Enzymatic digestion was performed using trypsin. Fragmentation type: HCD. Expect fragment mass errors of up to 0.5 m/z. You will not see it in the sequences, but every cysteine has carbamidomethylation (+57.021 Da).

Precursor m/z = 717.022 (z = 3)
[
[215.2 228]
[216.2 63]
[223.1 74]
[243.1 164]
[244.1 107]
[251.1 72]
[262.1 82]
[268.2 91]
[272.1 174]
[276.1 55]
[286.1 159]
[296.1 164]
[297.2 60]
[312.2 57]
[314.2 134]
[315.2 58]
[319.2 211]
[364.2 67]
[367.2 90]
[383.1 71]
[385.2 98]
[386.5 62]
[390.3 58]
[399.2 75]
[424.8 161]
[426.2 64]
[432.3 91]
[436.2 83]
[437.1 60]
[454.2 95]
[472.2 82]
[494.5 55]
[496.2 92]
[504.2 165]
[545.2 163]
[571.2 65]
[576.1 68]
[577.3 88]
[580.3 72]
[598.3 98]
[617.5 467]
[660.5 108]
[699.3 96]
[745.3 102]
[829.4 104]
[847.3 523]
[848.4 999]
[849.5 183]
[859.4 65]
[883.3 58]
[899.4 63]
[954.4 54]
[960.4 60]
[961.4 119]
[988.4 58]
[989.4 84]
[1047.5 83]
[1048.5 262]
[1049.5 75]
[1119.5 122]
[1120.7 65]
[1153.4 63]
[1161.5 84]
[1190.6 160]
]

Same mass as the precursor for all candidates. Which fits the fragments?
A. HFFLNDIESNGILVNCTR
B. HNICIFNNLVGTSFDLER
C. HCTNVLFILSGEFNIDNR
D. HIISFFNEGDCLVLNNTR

The answer is D, HIISFFNEGDCLVLNNTR. b and y ions that find a matching peak: 7 for A, 3 for B, 4 for C and 17 for D.

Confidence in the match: high, 99%
Fragment matches:
- 276.1: y2
- 390.3: y3
- 504.2: y4
- 617.5: y5
- 829.4: y7
- 989.4: y8
- 1161.5: y10
- 251.1: b2
- 364.2: b3
- 598.3: b5
- 745.3: b6
- 859.4: b7
- 988.4: b8
- 699.3: y6-NH3
- 580.3: b5-H2O
- 223.1: a2
- 960.4: a8